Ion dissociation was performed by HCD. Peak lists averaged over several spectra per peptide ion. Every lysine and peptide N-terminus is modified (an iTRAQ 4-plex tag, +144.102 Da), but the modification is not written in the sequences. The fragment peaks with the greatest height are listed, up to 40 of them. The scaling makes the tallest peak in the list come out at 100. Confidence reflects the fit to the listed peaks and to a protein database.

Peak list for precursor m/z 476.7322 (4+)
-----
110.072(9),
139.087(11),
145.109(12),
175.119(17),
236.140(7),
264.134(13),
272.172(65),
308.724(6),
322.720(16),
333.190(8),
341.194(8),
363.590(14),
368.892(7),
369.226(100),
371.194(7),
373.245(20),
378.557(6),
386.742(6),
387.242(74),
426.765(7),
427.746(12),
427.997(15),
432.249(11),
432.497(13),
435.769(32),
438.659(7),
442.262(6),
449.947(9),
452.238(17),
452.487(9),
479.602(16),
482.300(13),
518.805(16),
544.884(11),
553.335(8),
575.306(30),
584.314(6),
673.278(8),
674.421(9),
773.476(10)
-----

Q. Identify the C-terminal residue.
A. Residue: arginine (R).

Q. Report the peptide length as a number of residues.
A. The peptide is 13 residues long.

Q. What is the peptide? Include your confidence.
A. VKQEPPS[+79.9663]PPHS[+79.9663]PR (0.99)

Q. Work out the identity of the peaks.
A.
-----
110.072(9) Imm-H,
139.087(11) ?,
145.109(12) cleaved tag,
175.119(17) y1,
236.140(7) ?,
264.134(13) ?,
272.172(65) y2,
308.724(6) ?,
322.720(16) b3++,
333.190(8) ?,
341.194(8) y3-H3PO4,
363.590(14) ?,
368.892(7) ?,
369.226(100) ?,
371.194(7) ?,
373.245(20) ?,
378.557(6) ?,
386.742(6) ?,
387.242(74) b4++,
426.765(7) b5-H2O++,
427.746(12) ?,
427.997(15) ?,
432.249(11) ?,
432.497(13) ?,
435.769(32) b5++,
438.659(7) ?,
442.262(6) ?,
449.947(9) ?,
452.238(17) precursor-H3PO4++++,
452.487(9) precursor-H3PO4++++ 13C,
479.602(16) ?,
482.300(13) ?,
518.805(16) b7-H3PO4++,
544.884(11) ?,
553.335(8) ?,
575.306(30) y5-H3PO4,
584.314(6) ?,
673.278(8) y5,
674.421(9) ?,
773.476(10) b4
-----

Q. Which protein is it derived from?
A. Heat shock factor protein 1 (Hsf1, P38532), residues 297 to 309.

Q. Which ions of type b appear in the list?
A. b3, b4 and b5.

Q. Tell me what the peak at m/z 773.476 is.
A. The peak at m/z 773.476 is b4: the first 4 residues (VKQE), charge 1+.